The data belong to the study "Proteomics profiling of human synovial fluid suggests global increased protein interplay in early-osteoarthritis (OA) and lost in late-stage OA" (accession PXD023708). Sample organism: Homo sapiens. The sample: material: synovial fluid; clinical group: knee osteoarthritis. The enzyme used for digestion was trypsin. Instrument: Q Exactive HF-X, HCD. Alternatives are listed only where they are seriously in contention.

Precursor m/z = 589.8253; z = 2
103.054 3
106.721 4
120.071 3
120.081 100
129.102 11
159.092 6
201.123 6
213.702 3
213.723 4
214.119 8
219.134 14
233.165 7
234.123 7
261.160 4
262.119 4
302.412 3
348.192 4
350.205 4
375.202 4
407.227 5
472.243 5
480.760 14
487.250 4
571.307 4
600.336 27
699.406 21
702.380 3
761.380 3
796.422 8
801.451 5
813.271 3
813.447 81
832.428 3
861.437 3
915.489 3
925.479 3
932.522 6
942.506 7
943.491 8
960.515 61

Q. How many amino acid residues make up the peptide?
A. Number of residues: 11.

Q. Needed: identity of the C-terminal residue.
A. The residue is serine (S).

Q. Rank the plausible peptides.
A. KAGTELVNFLS
How sure: 99%
Also possible: none close

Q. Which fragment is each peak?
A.
immonium F: 120.081
y2-H2O: 201.123
int(VN): 214.119
y2: 219.134
int(FL-CO): 233.165
int(NF-CO): 234.123
int(FL): 261.160
int(NF): 262.119
y3-H2O: 348.192
b7++: 350.205
int(NFL): 375.202
b8++: 407.227
b9-NH3++: 472.243
b9++: 480.760
b5: 487.250
b6: 600.336
b7: 699.406
b8-NH3: 796.422
b8: 813.447
a9: 932.522
b9-H2O: 942.506
b9-NH3: 943.491
b9: 960.515

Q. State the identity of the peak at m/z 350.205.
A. Ion b7++ is the peak at m/z 350.205: the first 7 residues (KAGTELV), charge 2+.